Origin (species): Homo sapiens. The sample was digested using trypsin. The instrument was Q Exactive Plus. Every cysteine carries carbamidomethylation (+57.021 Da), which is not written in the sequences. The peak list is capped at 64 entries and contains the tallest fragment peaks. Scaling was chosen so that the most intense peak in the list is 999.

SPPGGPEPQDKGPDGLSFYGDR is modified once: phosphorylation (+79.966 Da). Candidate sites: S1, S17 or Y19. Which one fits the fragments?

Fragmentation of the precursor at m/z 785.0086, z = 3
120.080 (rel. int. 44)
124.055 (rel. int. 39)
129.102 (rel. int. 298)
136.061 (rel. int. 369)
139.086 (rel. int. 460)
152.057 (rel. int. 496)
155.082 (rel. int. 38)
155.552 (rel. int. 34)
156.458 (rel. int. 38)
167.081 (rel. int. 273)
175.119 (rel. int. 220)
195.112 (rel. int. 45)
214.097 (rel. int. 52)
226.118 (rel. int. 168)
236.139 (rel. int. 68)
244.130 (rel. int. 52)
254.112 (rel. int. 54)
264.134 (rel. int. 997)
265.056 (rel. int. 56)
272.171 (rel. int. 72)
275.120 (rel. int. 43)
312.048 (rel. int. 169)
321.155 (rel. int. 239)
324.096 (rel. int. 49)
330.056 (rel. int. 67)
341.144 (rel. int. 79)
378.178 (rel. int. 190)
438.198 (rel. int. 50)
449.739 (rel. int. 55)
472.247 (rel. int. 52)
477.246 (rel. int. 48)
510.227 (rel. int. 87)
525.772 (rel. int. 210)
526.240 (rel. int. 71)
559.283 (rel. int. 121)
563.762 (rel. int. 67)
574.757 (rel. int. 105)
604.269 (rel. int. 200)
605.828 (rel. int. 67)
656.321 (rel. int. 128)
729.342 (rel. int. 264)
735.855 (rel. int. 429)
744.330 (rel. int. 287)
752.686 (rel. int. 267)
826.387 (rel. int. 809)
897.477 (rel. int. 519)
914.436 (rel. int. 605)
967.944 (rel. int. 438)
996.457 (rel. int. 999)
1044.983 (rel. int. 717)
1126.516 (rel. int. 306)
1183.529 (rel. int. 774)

Modification site S1, peptide S[Phospho]PPGGPEPQDKGPDGLSFYGDR. Supporting ion data: y15++ at 826.387, y19++ at 996.457 and y11 at 1183.529. Fit: S1, not S17. With the modification on S1 there is a fit to y15++ at 826.387, y19++ at 996.457 and y11 at 1183.529; with it on Y19 there is not.

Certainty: 99%
Marked peaks: immonium F at 120.08; int PG at 155.08; b2-H3PO4 at 167.08; y1 at 175.12; int PP at 195.11; int PQ at 226.12; int DK at 244.13; b3-H3PO4 at 264.13; b2 at 265.06; b4-H3PO4 at 321.16; int PQD at 341.14; b5-H3PO4 at 378.18; int PGGPE at 438.20; y4 at 510.23; y10++ at 563.76; b7-H3PO4 at 604.27; y12++ at 656.32; y21+++ at 729.34; y6 at 744.33; y15++ at 826.39; y8 at 914.44; y18++ at 967.94; y19++ at 996.46; y20++ at 1044.98; y10 at 1126.52; y11 at 1183.53